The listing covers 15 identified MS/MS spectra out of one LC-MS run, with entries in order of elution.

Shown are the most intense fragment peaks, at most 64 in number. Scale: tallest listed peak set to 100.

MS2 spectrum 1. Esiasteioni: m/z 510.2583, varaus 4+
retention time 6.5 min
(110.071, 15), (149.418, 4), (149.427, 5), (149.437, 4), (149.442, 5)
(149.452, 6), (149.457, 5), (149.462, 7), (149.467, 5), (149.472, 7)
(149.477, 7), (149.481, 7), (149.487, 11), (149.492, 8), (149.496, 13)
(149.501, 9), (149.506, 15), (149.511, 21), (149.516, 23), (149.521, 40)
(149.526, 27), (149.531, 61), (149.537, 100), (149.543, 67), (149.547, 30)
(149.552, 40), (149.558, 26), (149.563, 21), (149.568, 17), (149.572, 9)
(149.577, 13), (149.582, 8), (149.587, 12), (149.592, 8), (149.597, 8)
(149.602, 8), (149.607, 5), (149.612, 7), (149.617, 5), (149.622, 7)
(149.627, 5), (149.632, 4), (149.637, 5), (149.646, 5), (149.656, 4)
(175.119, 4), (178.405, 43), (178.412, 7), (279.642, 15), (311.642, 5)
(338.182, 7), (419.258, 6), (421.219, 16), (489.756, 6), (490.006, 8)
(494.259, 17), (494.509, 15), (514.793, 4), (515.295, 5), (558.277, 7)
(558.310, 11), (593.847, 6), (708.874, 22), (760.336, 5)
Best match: [+304.2071]-NVQRPESVSDHM[+15.9949]YR
Conf.: 0.90
Mods: a TMTpro tag on the N-terminus and oxidation on M12 | Elemental formula: C79[13C]7H137N25[15N]2O28S | Precursor error: +0.9 ppm | Explained intensity: 17%
Assignments: 110.071: imm H, 175.119: y1, 279.642: y4-CH4SO^2, 311.642: y4^2, 338.182: y2, 419.258: b1, 421.219: y3-CH4SO, 494.259: parent-CH4SO^4, 494.509: parent-CH4SO^4 isotope, 514.793: b6^2, 515.295: b6^2 isotope, 558.277: y4-CH4SO, 558.310: b7^2, 708.874: b10^2, 760.336: y6-CH4SO

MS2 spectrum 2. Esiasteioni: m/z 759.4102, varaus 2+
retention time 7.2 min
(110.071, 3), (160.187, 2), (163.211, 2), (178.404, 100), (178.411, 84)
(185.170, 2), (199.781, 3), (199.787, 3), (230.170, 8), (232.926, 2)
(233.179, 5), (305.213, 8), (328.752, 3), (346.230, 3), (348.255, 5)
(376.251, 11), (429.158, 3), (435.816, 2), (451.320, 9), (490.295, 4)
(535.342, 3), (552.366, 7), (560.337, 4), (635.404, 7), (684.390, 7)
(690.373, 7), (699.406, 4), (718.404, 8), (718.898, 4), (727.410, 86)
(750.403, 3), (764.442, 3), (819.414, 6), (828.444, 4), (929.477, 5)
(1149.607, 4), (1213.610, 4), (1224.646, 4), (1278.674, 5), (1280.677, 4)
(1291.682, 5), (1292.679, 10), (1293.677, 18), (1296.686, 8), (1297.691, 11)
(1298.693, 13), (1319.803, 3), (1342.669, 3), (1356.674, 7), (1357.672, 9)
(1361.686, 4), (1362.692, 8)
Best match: [+304.2071]-ANAEEM[+15.9949]TK[+304.2071]
Conf.: 0.90
Mods: a TMTpro tag on the N-terminus, oxidation on M6 and a TMTpro tag on K8 | Elemental formula: C51[13C]14H110N12[15N]4O22S | Precursor error: +0.4 ppm | Explained intensity: 31%
Assignments: 305.213: tag ion, 348.255: a1, 376.251: b1, 451.320: y1, 490.295: b2, 535.342: y2-NH3, 552.366: y2, 635.404: y3-CH4SO, 690.373: b4, 699.406: y3, 727.410: parent-CH4SO^2, 750.403: parent-H2O^2, 764.442: y4-CH4SO, 819.414: b5, 828.444: y4

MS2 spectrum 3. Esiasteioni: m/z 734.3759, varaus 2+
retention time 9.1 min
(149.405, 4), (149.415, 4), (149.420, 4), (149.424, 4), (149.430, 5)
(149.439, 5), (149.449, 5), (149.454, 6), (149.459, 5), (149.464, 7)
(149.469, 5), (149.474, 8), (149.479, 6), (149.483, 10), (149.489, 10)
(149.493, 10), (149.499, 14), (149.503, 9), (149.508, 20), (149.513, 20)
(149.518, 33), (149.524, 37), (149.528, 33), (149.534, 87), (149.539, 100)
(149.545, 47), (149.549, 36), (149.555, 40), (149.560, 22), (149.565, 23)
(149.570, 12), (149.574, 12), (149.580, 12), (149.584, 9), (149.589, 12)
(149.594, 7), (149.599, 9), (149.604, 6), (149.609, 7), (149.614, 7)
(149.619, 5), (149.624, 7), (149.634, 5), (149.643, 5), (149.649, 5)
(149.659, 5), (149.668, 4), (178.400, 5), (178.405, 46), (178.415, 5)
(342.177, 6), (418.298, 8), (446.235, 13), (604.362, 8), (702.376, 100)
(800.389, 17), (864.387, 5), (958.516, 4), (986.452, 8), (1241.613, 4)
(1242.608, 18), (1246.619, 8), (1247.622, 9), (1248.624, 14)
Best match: [+304.2071]-LADAM[+15.9949]AESPSR
Conf.: 0.90
Mods: a TMTpro tag on the N-terminus and oxidation on M5 | Elemental formula: C54[13C]7H103N15[15N]2O22S | Precursor error: +0.9 ppm | Explained intensity: 16%
Assignments: 342.177: y3-NH3, 418.298: b1, 446.235: y4, 604.362: b3, 702.376: parent-CH4SO^2, 800.389: y8-CH4SO, 864.387: y8, 958.516: b7-CH4SO, 986.452: y10-CH4SO

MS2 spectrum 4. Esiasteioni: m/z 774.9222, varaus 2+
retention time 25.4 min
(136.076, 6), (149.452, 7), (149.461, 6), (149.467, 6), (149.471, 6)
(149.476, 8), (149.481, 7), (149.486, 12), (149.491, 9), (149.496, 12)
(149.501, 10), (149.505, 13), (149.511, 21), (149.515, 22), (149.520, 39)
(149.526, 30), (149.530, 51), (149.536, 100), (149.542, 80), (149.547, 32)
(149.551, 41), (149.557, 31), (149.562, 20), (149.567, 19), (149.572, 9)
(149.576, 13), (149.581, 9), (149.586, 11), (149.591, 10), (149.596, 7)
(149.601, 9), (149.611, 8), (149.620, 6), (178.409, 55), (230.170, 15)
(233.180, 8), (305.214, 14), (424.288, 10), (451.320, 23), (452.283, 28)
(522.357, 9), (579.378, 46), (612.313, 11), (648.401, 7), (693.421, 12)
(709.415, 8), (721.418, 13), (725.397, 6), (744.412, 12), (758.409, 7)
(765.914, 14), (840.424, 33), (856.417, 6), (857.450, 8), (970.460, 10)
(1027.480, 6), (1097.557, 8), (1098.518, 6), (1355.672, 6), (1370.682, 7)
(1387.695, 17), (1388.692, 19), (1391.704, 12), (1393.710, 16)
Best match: [+304.2071]-YC[+57.0215]LDNGAK[+304.2071]
Conf.: 0.90
Mods: a TMTpro tag on the N-terminus, carbamidomethylation on C2 and a TMTpro tag on K8 | Elemental formula: C55[13C]14H111N13[15N]4O20S | Precursor error: +2.3 ppm | Explained intensity: 14%
Assignments: 136.076: imm Y, 305.214: tag ion, 451.320: y1, 522.357: y2, 579.378: y3, 693.421: y4, 765.914: parent-H2O^2, 856.417: b4, 970.460: b5, 1027.480: b6, 1098.518: b7

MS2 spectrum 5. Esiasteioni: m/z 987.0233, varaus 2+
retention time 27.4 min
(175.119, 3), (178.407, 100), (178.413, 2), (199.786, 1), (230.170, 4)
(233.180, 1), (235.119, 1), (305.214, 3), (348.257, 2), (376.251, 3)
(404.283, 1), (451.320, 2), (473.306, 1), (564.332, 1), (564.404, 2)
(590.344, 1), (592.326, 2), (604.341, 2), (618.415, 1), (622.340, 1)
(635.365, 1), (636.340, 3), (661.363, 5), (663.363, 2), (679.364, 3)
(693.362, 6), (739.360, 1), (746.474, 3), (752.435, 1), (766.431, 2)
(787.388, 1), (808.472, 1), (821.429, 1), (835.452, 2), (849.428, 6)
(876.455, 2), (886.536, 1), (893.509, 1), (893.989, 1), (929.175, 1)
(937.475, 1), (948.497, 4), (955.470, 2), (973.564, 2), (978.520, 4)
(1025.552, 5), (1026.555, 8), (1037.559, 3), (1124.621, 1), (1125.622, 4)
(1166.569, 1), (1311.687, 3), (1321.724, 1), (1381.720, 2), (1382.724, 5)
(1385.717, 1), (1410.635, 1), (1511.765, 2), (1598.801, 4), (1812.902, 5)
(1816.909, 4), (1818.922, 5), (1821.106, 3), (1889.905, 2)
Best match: [+304.2071]-ASEAGEVPFNHEILR
Conf.: 0.90
Mods: a TMTpro tag on the N-terminus | Elemental formula: C81[13C]7H138N22[15N]2O27 | Precursor error: -0.9 ppm | Explained intensity: 16%
Assignments: 175.119: y1, 305.214: tag ion, 348.257: a1, 376.251: b1, 564.332: a3, 592.326: b3, 635.365: a4, 663.363: b4, 821.429: a6, 849.428: b6, 948.497: b7, 978.520: parent-NH3^2, 1025.552: y8, 1124.621: y9, 1381.720: y12
Probably co-isolated: [+304.2071]-VLTQM[+15.9949]GSPHNPISSVS, 2+, precursor 987.52. Ions: 618.415: b3, 746.474: b4, 893.509: b5, 937.475: y9, 1037.559: b7, 1385.717: b10

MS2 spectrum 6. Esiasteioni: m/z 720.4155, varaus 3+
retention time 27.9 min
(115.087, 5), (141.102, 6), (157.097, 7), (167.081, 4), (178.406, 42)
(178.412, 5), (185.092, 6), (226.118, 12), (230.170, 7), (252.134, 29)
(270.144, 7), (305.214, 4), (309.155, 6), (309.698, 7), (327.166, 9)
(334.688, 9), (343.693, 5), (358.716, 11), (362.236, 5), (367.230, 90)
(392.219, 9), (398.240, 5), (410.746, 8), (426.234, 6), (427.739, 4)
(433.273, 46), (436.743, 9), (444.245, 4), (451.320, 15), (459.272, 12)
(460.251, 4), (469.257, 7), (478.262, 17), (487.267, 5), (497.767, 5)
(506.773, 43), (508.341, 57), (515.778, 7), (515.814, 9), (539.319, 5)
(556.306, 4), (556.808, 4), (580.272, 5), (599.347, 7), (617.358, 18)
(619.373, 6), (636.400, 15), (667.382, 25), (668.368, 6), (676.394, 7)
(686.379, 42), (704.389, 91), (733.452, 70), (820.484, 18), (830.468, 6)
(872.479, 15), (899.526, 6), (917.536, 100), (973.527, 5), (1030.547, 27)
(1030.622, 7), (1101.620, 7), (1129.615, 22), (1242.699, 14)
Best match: [+304.2071]-GAPSSPATGVLPSPQGK[+304.2071]
Conf.: 0.99
Mods: a TMTpro tag on the N-terminus and a TMTpro tag on K17 | Elemental formula: C83[13C]14H161N21[15N]4O29 | Precursor error: +0.2 ppm | Explained intensity: 76%
Assignments: 157.097: int(GV), 167.081: int(PS-H2O), 185.092: int(PS), 226.118: int(PQ), 252.134: int(PAT-H2O), 270.144: int(PAT), 305.214: tag ion, 327.166: int(PATG), 358.716: y4-NH3^2, 362.236: b1, 367.230: y4^2, 410.746: y5^2, 426.234: int(PATGV), 433.273: b2, 451.320: y1, 459.272: y6^2, 508.341: y2, 515.814: y7^2, 539.319: int(PATGVL), 599.347: b4-H2O, 617.358: b4, 619.373: y3-NH3, 636.400: y3, 676.394: a5, 686.379: b5-H2O, 704.389: b5, 733.452: y4, 820.484: y5, 872.479: b7, 899.526: y6-H2O, 917.536: y6, 973.527: b8, 1030.547: b9, 1030.622: y7, 1101.620: a10, 1129.615: b10, 1242.699: b11

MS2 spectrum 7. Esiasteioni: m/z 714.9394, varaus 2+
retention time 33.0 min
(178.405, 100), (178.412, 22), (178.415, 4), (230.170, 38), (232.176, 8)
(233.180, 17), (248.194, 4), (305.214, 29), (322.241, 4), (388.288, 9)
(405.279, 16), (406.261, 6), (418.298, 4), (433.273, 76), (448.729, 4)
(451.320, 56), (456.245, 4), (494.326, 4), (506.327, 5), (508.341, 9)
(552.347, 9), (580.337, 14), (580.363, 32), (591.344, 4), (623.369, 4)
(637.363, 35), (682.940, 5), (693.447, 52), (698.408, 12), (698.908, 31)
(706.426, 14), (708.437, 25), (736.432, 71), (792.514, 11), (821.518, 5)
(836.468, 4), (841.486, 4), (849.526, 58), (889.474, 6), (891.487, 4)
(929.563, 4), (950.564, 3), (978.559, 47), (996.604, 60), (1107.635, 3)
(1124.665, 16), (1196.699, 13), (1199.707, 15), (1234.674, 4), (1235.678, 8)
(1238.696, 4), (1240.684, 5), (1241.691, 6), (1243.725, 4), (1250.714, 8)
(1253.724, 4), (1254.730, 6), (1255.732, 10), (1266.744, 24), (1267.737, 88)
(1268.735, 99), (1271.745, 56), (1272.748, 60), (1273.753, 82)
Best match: [+304.2071]-QFGVLEK[+304.2071]
Conf.: 0.99
Mods: a TMTpro tag on the N-terminus and a TMTpro tag on K7 | Elemental formula: C54[13C]14H111N11[15N]4O17 | Precursor error: +0.6 ppm | Explained intensity: 38%
Assignments: 305.214: tag ion, 405.279: a1, 433.273: b1, 451.320: y1, 552.347: a2, 580.337: b2, 580.363: y2, 637.363: b3, 693.447: y3, 706.426: parent-NH3^2, 708.437: a4, 736.432: b4, 792.514: y4, 950.564: a6, 978.559: b6, 996.604: y6

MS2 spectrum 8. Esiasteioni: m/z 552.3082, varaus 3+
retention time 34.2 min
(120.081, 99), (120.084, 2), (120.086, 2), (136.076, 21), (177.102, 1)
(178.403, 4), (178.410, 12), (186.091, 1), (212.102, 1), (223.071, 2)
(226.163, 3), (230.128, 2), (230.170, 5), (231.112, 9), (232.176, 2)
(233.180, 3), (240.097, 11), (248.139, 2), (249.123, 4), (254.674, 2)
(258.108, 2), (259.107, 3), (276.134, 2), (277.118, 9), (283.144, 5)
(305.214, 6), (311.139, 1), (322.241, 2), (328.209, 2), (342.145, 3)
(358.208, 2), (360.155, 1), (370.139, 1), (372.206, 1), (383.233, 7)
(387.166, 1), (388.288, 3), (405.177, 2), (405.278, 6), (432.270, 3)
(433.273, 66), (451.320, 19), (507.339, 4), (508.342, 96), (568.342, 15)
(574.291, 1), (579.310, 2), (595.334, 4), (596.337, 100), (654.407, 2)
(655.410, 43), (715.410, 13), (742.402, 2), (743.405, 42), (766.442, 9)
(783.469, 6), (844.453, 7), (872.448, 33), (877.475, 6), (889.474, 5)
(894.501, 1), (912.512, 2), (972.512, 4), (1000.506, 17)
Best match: [+304.2071]-QYFEQFGK[+304.2071]
Conf.: 0.99
Mods: a TMTpro tag on the N-terminus and a TMTpro tag on K8 | Elemental formula: C66[13C]14H117N13[15N]4O20 | Precursor error: +1.0 ppm | Explained intensity: 88%
Assignments: 120.081: imm F, 136.076: imm Y, 226.163: y1^2, 240.097: int(EQ-H2O), 248.139: int(QF-CO), 249.123: int(FE-CO), 254.674: y2^2, 258.108: int(EQ), 259.107: int(FE-H2O), 276.134: int(QF), 277.118: int(FE), 283.144: int(YF-CO), 305.214: tag ion, 311.139: int(YF), 328.209: y3^2, 387.166: int(FEQ-H2O), 405.177: int(FEQ), 405.278: a1, 433.273: b1, 451.320: y1, 508.342: y2, 568.342: a2, 579.310: b2-NH3, 596.337: b2, 655.410: y3, 715.410: a3, 743.405: b3, 766.442: y4-NH3, 783.469: y4, 844.453: a4, 872.448: b4, 894.501: y5-H2O, 912.512: y5, 972.512: a5, 1000.506: b5

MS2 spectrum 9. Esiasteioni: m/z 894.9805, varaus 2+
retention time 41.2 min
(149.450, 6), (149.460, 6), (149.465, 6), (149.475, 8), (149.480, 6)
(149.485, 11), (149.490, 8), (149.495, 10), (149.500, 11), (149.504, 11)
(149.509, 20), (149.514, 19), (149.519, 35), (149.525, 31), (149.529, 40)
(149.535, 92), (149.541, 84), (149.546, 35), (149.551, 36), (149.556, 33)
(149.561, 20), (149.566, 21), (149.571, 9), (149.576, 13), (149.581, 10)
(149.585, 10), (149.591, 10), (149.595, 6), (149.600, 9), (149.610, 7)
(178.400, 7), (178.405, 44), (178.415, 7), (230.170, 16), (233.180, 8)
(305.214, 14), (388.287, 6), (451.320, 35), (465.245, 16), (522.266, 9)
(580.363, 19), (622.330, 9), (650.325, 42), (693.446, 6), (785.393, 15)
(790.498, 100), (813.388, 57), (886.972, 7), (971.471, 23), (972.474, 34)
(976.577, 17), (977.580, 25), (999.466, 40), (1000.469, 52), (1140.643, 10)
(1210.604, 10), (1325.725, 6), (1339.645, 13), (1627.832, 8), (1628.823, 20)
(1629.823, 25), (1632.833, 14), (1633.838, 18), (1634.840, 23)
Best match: [+304.2071]-C[+57.0215]GQYWPLEK[+304.2071]
Conf.: 0.99
Mods: a TMTpro tag on the N-terminus, carbamidomethylation on C1 and a TMTpro tag on K9 | Elemental formula: C70[13C]14H127N15[15N]4O21S | Precursor error: -3.4 ppm | Explained intensity: 29%
Assignments: 305.214: tag ion, 451.320: y1, 465.245: b1, 522.266: b2, 580.363: y2, 622.330: a3, 650.325: b3, 693.446: y3, 785.393: a4, 790.498: y4, 813.388: b4, 971.471: a5, 976.577: y5, 999.466: b5

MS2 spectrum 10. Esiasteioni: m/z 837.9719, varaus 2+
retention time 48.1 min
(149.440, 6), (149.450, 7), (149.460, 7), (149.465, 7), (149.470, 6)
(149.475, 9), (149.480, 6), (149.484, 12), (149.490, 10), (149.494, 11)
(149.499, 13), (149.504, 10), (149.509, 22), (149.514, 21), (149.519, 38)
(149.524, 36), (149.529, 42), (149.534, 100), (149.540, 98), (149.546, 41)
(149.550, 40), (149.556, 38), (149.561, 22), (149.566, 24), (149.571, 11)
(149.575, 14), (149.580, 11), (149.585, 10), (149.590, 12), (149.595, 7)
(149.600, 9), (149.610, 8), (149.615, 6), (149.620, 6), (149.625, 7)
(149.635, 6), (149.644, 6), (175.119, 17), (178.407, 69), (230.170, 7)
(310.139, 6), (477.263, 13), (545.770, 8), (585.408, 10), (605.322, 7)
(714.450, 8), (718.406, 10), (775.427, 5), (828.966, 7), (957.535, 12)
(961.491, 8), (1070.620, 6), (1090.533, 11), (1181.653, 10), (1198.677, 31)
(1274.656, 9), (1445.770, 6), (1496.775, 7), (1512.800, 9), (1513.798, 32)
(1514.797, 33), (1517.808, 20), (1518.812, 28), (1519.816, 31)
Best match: [+304.2071]-GDQLGGEELALLR
Conf.: 0.90
Mods: a TMTpro tag on the N-terminus | Elemental formula: C66[13C]7H124N18[15N]2O24 | Precursor error: +1.2 ppm | Explained intensity: 14%
Assignments: 175.119: y1, 477.263: b2, 585.408: y5, 605.322: b3, 714.450: y6, 718.406: b4, 775.427: b5, 828.966: parent-H2O^2, 957.535: y9, 961.491: b7, 1070.620: y10, 1090.533: b8, 1181.653: y11-NH3, 1198.677: y11, 1274.656: b10

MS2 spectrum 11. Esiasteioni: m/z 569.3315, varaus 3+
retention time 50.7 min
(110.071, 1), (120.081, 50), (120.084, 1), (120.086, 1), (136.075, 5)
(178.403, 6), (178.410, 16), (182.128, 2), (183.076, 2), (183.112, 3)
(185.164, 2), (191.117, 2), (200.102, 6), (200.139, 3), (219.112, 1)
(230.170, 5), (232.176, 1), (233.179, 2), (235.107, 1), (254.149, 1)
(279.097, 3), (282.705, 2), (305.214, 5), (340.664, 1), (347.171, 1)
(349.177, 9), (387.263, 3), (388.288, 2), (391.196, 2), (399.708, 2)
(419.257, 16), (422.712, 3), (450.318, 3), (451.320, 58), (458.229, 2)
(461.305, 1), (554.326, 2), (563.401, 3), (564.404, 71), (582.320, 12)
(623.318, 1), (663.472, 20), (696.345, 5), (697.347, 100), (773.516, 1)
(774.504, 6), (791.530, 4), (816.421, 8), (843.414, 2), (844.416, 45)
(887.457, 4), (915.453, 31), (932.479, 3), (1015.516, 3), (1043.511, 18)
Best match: [+304.2071]-NYDFAQVLK[+304.2071]
Conf.: 0.99
Mods: a TMTpro tag on the N-terminus and a TMTpro tag on K9 | Elemental formula: C67[13C]14H126N14[15N]4O21 | Precursor error: +1.8 ppm | Explained intensity: 84%
Assignments: 120.081: imm F, 136.075: imm Y, 191.117: int(FA-CO), 200.102: int(AQ), 219.112: int(FA), 279.097: int(YD), 282.705: y2^2, 305.214: tag ion, 347.171: int(FAQ), 419.257: b1, 451.320: y1, 554.326: a2, 564.404: y2, 582.320: b2, 663.472: y3, 697.347: b3, 773.516: y4-H2O, 774.504: y4-NH3, 791.530: y4, 816.421: a4, 844.416: b4, 887.457: a5, 915.453: b5, 1015.516: a6, 1043.511: b6

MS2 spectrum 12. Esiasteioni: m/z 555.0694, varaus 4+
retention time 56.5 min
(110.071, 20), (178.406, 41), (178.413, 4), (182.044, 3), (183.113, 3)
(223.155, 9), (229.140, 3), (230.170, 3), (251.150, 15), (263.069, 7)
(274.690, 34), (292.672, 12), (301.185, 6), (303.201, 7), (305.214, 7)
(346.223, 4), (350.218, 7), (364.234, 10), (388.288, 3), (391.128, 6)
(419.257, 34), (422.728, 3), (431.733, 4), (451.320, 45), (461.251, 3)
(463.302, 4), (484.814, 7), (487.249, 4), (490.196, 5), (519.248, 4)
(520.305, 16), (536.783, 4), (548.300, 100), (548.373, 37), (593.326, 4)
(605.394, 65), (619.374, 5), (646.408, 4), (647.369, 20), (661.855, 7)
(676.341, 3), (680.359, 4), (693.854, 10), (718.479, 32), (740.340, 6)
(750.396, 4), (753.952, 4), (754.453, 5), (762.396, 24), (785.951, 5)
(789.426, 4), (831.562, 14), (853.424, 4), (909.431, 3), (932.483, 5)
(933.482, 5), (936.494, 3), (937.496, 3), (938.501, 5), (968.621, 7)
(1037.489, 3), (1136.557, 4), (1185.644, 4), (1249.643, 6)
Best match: [+304.2071]-NEVDM[+15.9949]QVLHLLGPK[+304.2071]
Conf.: 0.99
Mods: a TMTpro tag on the N-terminus, oxidation on M5 and a TMTpro tag on K14 | Elemental formula: C86[13C]14H167N21[15N]4O28S | Precursor error: +0.0 ppm | Explained intensity: 79%
Assignments: 110.071: imm H, 223.155: int(LH-CO), 251.150: int(LH), 263.069: int(DM[+15.9949]), 274.690: y2^2, 303.201: y3^2, 305.214: tag ion, 350.218: int(VLH), 364.234: int(LHL), 391.128: int(DM[+15.9949]Q), 419.257: b1, 451.320: y1, 463.302: int(VLHL), 484.814: y6^2, 490.196: int(VDM[+15.9949]Q), 520.305: a2, 548.300: b2, 548.373: y2, 605.394: y3, 619.374: a3, 646.408: y9-NH3^2, 647.369: b3, 693.854: b9^2, 718.479: y4, 750.396: b10^2, 753.952: y11-CH4SO^2, 754.453: y11-CH4SO^2 isotope, 762.396: b4, 785.951: y11^2, 831.562: y5, 909.431: b5, 968.621: y6, 1037.489: b6, 1136.557: b7, 1185.644: b8-CH4SO, 1249.643: b8

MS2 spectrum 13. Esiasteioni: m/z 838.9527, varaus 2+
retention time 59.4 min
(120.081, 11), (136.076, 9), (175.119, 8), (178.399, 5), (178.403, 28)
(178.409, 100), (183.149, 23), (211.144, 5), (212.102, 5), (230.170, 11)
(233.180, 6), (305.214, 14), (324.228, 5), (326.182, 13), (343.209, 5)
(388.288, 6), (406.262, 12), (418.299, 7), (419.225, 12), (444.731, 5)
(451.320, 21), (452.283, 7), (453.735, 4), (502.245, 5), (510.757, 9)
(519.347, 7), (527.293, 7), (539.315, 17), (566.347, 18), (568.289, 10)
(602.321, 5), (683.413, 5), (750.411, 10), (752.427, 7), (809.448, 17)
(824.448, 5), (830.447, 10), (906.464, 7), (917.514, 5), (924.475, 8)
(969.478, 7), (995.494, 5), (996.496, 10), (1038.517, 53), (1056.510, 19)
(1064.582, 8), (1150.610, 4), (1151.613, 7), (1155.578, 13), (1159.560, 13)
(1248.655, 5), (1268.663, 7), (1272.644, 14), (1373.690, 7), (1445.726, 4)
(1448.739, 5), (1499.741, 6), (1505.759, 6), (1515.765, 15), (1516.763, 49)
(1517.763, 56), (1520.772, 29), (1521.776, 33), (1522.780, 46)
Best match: [+304.2071]-TLYSFFSPSPAR
Conf.: 0.90
Mods: a TMTpro tag on the N-terminus | Elemental formula: C73[13C]7H118N16[15N]2O21 | Precursor error: +0.8 ppm | Explained intensity: 12%
Assignments: 120.081: imm F, 136.076: imm Y, 175.119: y1, 305.214: tag ion, 326.182: y3-NH3, 343.209: y3, 406.262: b1, 519.347: b2, 527.293: y5, 830.447: parent-NH3^2, 995.494: y9, 1150.610: b7
Probably co-isolated: [+304.2071]-FSPNSSNPIIVSC[+57.0215]GWDK[+304.2071], 3+, precursor 839.45. Ions: 451.320: y1, 539.315: b2, 566.347: y2, 750.411: b4, 752.427: y3, 809.448: y4, 924.475: b6, 969.478: y5, 1038.517: b7, 1056.510: y6, 1155.578: y7, 1248.655: b9, 1268.663: y8

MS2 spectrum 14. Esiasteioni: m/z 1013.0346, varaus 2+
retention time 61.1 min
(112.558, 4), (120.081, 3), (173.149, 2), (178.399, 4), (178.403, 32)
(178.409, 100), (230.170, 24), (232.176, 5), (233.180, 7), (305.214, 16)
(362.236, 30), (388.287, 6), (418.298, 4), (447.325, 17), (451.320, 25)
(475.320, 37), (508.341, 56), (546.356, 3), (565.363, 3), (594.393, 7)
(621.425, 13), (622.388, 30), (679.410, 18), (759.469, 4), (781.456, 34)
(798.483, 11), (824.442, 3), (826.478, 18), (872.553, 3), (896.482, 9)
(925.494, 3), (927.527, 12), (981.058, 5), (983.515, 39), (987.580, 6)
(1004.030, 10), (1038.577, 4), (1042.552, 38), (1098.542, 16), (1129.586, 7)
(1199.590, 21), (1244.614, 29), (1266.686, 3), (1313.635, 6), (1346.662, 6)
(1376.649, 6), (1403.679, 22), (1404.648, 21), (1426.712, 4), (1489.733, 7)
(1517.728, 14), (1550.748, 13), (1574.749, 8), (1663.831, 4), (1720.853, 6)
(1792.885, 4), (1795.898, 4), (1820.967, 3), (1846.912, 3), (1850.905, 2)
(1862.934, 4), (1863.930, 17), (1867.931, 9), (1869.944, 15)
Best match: [+304.2071]-GIFGFTDSDC[+57.0215]IGK[+304.2071]
Conf.: 0.99
Mods: a TMTpro tag on the N-terminus, carbamidomethylation on C10 and a TMTpro tag on K13 | Elemental formula: C78[13C]14H143N17[15N]4O27S | Precursor error: +0.6 ppm | Explained intensity: 66%
Assignments: 120.081: imm F, 305.214: tag ion, 362.236: b1, 447.325: a2, 451.320: y1, 475.320: b2, 508.341: y2, 594.393: a3, 621.425: y3, 622.388: b3, 679.410: b4, 781.456: y4, 798.483: a5, 826.478: b5, 896.482: y5, 927.527: b6, 983.515: y6, 1004.030: parent-H2O^2, 1042.552: b7, 1098.542: y7, 1129.586: b8, 1199.590: y8, 1244.614: b9, 1346.662: y9, 1376.649: a10, 1403.679: y10, 1404.648: b10, 1489.733: a11, 1517.728: b11, 1550.748: y11, 1574.749: b12, 1663.831: y12

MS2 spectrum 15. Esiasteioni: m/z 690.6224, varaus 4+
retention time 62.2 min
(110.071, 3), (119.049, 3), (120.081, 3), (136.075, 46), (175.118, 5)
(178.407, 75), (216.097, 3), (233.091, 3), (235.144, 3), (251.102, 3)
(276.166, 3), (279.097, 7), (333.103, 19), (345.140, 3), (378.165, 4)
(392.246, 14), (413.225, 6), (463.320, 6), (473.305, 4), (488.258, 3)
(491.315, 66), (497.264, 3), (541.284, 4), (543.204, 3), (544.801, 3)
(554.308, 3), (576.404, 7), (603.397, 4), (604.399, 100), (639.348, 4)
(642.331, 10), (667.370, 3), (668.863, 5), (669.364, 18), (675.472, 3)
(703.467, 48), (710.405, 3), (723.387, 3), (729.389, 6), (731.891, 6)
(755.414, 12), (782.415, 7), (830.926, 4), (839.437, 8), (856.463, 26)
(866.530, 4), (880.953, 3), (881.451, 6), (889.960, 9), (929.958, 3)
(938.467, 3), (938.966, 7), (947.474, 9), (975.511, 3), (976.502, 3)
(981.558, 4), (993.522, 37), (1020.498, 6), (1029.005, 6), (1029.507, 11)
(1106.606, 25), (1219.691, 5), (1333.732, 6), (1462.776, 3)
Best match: [+304.2071]-SVIVYDTNTENILHTLTQHTR
Conf.: 0.99
Mods: a TMTpro tag on the N-terminus | Elemental formula: C114[13C]7H196N32[15N]2O39 | Precursor error: +1.1 ppm | Explained intensity: 78%
Assignments: 110.071: imm H, 136.075: imm Y, 175.118: y1, 216.097: int(TN), 251.102: int(YD-CO), 276.166: y2, 279.097: int(YD), 345.140: int(NTE), 378.165: int(VYD), 392.246: b1, 413.225: y3, 463.320: a2, 473.305: b2-H2O, 488.258: y12^3, 491.315: b2, 497.264: y8^2, 541.284: y4, 544.801: y9-H2O^2, 576.404: a3, 604.399: b3, 642.331: y5, 667.370: y11^2, 675.472: a4, 703.467: b4, 731.891: y12^2, 755.414: y6, 782.415: y13^2, 830.926: y14-NH3^2, 839.437: y14^2, 856.463: y7, 866.530: b5, 880.953: y15-H2O^2, 881.451: y15-NH3^2, 889.960: y15^2, 938.467: y16-H2O^2, 938.966: y16-NH3^2, 947.474: y16^2, 975.511: y8-H2O, 976.502: y8-NH3, 981.558: b6, 993.522: y8, 1020.498: y17-NH3^2, 1029.005: y17^2, 1029.507: y17^2 isotope, 1106.606: y9, 1219.691: y10, 1333.732: y11, 1462.776: y12

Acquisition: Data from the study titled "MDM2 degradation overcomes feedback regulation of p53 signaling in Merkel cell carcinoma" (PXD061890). The sample analysed here came from Homo sapiens. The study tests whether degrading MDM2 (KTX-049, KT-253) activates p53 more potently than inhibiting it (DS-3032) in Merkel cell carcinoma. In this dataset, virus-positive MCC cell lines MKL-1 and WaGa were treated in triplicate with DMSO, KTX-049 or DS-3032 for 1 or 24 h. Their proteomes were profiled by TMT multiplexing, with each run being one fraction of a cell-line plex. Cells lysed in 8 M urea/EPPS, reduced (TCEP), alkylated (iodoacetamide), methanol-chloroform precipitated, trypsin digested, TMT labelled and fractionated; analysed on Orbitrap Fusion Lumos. The proteins had been digested by trypsin. Data were collected with HCD fragmentation on Orbitrap Fusion Lumos.